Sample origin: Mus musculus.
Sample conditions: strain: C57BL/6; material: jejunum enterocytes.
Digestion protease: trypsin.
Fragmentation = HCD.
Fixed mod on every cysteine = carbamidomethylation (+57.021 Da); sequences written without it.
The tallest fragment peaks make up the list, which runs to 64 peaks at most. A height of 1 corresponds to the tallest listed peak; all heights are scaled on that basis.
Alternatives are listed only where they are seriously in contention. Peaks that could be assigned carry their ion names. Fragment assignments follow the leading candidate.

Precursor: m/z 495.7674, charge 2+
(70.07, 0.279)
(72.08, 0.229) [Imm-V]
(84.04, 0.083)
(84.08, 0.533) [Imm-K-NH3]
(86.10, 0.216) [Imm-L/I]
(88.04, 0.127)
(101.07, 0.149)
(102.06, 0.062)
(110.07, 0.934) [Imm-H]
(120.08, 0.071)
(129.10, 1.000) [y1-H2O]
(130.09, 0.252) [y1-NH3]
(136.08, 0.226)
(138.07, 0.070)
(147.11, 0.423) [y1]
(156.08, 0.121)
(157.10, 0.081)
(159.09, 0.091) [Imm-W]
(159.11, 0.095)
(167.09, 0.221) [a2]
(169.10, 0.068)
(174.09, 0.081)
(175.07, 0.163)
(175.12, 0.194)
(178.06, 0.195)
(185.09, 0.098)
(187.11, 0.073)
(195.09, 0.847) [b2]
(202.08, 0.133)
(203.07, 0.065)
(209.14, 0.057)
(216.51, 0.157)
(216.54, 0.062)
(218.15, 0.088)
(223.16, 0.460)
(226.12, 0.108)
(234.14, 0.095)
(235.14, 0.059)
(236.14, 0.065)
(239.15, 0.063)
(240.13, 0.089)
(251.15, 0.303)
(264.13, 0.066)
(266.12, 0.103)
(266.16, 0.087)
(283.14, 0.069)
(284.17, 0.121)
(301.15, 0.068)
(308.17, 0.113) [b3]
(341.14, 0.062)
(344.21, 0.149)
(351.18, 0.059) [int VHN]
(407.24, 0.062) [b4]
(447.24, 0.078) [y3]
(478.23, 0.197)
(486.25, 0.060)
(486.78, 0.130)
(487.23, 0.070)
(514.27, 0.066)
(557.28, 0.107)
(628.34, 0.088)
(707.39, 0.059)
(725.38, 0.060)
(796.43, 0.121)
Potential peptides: {"GHIVHNWK": 0.95}
Chemical formula: C46H67N15O10
From protein: Pleckstrin-2 (Plek2, Q9WV52)
Protein positions: 15-22